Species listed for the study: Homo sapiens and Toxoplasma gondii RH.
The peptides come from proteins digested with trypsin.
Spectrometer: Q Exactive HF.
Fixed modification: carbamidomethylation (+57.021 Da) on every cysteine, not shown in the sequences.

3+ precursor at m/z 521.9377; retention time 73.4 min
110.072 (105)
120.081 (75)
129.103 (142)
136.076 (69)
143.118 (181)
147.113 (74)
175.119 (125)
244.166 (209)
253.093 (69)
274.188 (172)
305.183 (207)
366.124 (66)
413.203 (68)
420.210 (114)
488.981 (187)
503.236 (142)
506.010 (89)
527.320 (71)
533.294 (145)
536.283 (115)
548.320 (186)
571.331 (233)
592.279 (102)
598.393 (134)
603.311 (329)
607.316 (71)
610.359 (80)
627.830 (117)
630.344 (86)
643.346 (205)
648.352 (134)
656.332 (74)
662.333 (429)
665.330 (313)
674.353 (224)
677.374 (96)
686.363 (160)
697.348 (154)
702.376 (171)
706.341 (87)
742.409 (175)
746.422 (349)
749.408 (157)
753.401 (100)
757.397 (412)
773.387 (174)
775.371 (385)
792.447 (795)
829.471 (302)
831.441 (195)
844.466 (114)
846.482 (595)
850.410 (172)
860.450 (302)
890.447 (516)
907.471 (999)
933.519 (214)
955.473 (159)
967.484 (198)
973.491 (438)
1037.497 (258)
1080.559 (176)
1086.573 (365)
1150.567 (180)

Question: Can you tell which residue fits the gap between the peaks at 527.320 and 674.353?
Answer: The step is 147.033; methionine (M) with oxidation has residue mass 147.035 and matches it.

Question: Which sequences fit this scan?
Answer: GIDKLM[Oxidation]VEELDGTK
Conf.: 99%

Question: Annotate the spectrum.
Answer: y1 at 147.113, y3 at 305.183, y4 at 420.210, y5 at 533.294, y6 at 662.333, y8 at 890.447, y10 at 1150.567, y12^2 at 697.348, b5 at 527.320, b6 at 674.353, y1-18 at 129.103, y9-64 at 973.491, y10-64 at 1086.573, b6-64 at 610.359, a2 at 143.118